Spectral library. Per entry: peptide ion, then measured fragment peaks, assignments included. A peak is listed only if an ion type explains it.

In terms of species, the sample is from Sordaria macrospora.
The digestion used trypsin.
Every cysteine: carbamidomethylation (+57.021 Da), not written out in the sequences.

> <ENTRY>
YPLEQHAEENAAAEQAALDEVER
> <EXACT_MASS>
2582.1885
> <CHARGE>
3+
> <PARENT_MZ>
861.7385
m/z, Intensity, Annotation
200.104, 33, internal QA
201.087, 71, internal AE
240.098, 66, internal EQ-H2O
258.109, 58, internal EQ
261.124, 52, b2
304.161, 61, y2
311.134, 62, internal AEQ-H2O
329.145, 67, internal AEQ
400.181, 49, internal AAEQ
403.233, 70, y3
532.273, 295, y4
647.298, 438, y5
704.309, 43, b13-NH3^2+
760.383, 530, y6
768.369, 54, b6
831.420, 999, y7
839.402, 83, b7
902.457, 996, y8
968.454, 54, b8
1013.486, 274, y9-NH3
1030.517, 459, y9
1097.484, 175, b9
1141.544, 112, y10-H2O
1159.562, 511, y10
1183.538, 74, a10
1211.534, 623, b10
1213.566, 96, y11-NH3
1230.597, 555, y11
1254.573, 189, a11
1282.571, 741, b11
1301.632, 196, y12
1325.615, 74, a12
1336.582, 130, b12-NH3
1353.597, 508, b12
1424.658, 174, b13
Match confidence: almost certain, 99%

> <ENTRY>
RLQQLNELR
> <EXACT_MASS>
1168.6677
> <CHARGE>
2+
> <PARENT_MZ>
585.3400
m/z, Intensity, Annotation
84.044, 57, immonium E-H2O
86.097, 213, immonium L/I
102.055, 48, immonium E
112.087, 52, immonium R-NH3
158.092, 86, y1-NH3
175.119, 468, y1
271.175, 75, y2-NH3
288.203, 810, y2
398.251, 53, b3
441.740, 157, b7^2+
498.279, 243, b8^2+
526.310, 72, b4
576.325, 444, p-H2O^2+
576.827, 999, p-NH3^2+
639.393, 88, b5
753.438, 150, b6
772.426, 50, y6
854.480, 237, a7
865.452, 125, b7-NH3
882.478, 750, b7
883.471, 59, y7-NH3
900.492, 121, y7
967.562, 89, a8
995.557, 223, b8
1013.570, 183, y8
Match confidence: almost certain, 99%

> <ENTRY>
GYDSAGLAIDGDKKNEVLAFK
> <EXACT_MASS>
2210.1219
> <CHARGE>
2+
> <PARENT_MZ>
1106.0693
m/z, Intensity, Annotation
193.097, 178, a2
221.092, 171, b2
242.149, 83, internal AGL
294.180, 510, y2
331.124, 91, internal DSAG
336.118, 267, b3
365.218, 653, y3
423.152, 109, b4
466.194, 98, a5
478.302, 639, y4
494.190, 105, b5
551.211, 231, b6
577.373, 188, y5
636.301, 168, a7
646.286, 225, b7-H2O
664.294, 415, b7
717.320, 85, b8-H2O
735.332, 681, b8
820.444, 237, y7
848.425, 114, b9
948.547, 220, y8
963.434, 165, b10
1076.654, 387, y9
1097.560, 318, p-NH3^2+
1248.694, 999, y11
1346.706, 118, y12-NH3
1363.726, 697, y12
1476.798, 785, y13
1547.832, 483, y14
1634.756, 97, b16
1733.832, 206, b17
1846.938, 354, b18
1917.956, 231, b19
Match confidence: almost certain, 99%

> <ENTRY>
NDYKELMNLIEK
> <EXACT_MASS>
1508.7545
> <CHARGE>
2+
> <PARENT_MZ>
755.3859
m/z, Intensity, Annotation
104.052, 32, immonium M
129.102, 667, y1-H2O
130.086, 133, y1-NH3
136.076, 456, immonium Y
147.113, 319, y1
202.082, 130, a2
213.051, 48, b2-NH3
230.077, 523, b2
243.134, 38, internal EL
246.090, 36, internal MN
258.144, 416, y2-H2O
276.155, 424, y2
292.164, 202, internal YK
341.220, 23, internal NLI
359.174, 76, internal LMN
376.112, 35, b3-NH3
389.237, 217, y3
393.140, 316, b3
421.208, 63, internal YKE
470.262, 30, internal NLIE
472.258, 71, internal LMNL
502.323, 98, y4
559.315, 77, y9^2+
561.262, 24, b9^2+
616.368, 157, y5
632.261, 68, b5-H2O
633.248, 70, b5-NH3
640.848, 124, y10^2+
650.276, 156, b5
698.368, 30, y11^2+
729.391, 72, y6-H2O
746.871, 88, p-NH3^2+
747.406, 293, y6
763.359, 125, b6
842.480, 73, y7-H2O
860.491, 454, y7
894.392, 99, b7
971.522, 141, y8-H2O
989.533, 999, y8
991.425, 101, b8-NH3
1008.445, 193, b8
1104.501, 89, b9-NH3
1117.626, 527, y9
1121.524, 210, b9
1280.679, 126, y10
Match confidence: almost certain, 99%

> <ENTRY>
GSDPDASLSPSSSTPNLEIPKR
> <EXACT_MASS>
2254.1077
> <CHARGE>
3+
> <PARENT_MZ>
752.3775
m/z, Intensity, Annotation
157.095, 29, internal SP-CO
167.081, 19, internal SP-H2O
175.119, 73, y1
185.091, 94, internal SP
201.124, 15, internal SL
212.102, 57, internal PN
213.087, 210, internal DP
242.077, 134, b3-H2O
254.114, 55, internal SPS-H2O
260.088, 41, b3
272.123, 46, internal SPS
284.124, 150, internal PDA
328.113, 76, internal DPD
371.157, 65, internal PDAS
400.266, 337, y3
454.226, 37, internal PNLE
460.200, 19, internal PSSST
483.789, 54, y8^2+
513.350, 188, y4
525.192, 34, b6-H2O
543.205, 72, b6
571.269, 99, internal PDASLS
612.224, 15, b7-H2O
630.234, 38, b7
642.393, 185, y5
725.308, 15, b8-H2O
743.321, 36, b8
755.478, 72, y6
830.350, 52, b9
869.514, 93, y7
949.540, 16, y8-NH3
966.574, 999, y8
998.514, 18, y19^2+
1067.611, 104, y9
1154.631, 71, y10
1241.672, 84, y11
1328.709, 98, y12
1425.766, 427, y13
1512.796, 165, y14
Match confidence: almost certain, 99%

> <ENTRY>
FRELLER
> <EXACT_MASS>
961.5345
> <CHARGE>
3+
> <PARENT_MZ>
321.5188
m/z, Intensity, Annotation
84.045, 18, immonium E-H2O
86.097, 999, immonium L/I
102.055, 68, immonium E
112.087, 21, immonium R-NH3
120.081, 396, immonium F
157.108, 20, y1-H2O
158.092, 41, y1-NH3
175.119, 371, y1
209.123, 14, y3^2+
215.138, 17, internal EL-CO
217.111, 20, b3^2+
243.133, 18, internal EL
286.151, 157, y2-H2O
304.160, 796, y2
399.232, 26, y3-H2O
405.223, 158, a3
408.240, 33, y6^2+
416.195, 19, b3-NH3
417.245, 484, y3
433.218, 454, b3
518.306, 199, a4
528.290, 34, b4-H2O
546.301, 327, b4
Match confidence: almost certain, 99%